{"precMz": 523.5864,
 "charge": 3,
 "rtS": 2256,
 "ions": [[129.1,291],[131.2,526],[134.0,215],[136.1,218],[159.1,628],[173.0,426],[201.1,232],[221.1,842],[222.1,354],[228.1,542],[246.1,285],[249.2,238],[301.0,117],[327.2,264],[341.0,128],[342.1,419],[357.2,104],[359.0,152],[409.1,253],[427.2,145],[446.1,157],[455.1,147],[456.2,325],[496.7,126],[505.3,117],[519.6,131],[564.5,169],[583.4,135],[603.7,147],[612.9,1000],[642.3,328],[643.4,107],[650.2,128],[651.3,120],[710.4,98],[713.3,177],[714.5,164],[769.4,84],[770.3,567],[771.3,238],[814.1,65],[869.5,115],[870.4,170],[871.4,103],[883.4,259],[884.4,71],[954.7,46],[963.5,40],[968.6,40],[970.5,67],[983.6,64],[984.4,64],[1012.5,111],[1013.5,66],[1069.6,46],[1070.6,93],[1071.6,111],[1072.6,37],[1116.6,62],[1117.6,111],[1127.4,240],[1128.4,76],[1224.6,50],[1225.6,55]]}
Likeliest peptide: SASVPDELGAWGHSR
Reliability: secure, 99%
Other possibilities: nothing close
Modified residues: none
Calculated monoisotopic mass: 1567.7379 Da
Mass error: -0.3 ppm
Intensity explained: 45%
Bonds covered: 9 of 14
From protein: EEIG family member 2 (Eeig2, Q8BQS4)
Position in protein: 160-174
Neutral mass: 1567.737 Da
Stretches of unproven order: S1-S3, G12-R15
Explained peaks: y4 456.2, y5 642.3, y6 713.3, y6^2 357.2, y7 770.3, y8 883.4, y9 1012.5, y10 1127.4, y10^2 564.5, y11 1224.6, y11^2 612.9, y11^3 409.1, b3 246.1, y11-H2O^2 603.7, b3-H2O 228.1, b4-H2O 327.2, a2 131.2, y5 iso1 643.4, y7 iso1 771.3, y8 iso1 884.4, y9 iso1 1013.5, y10 iso1 1128.4

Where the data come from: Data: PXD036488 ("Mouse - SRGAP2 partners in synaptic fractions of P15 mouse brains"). Taxonomy: Mus musculus. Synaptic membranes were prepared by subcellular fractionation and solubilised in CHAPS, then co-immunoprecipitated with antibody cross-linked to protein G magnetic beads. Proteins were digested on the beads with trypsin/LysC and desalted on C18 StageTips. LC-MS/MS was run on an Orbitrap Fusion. Sample details: strain: Swiss; material: brain synaptic membrane fraction; time: postnatal day 15; extract: co-immunoprecipitation, on-bead tryptic digest. The sample was digested using trypsin. Fragmentation by HCD; spectra measured on Orbitrap Fusion. Fragment m/z values are accurate only to about 0.5.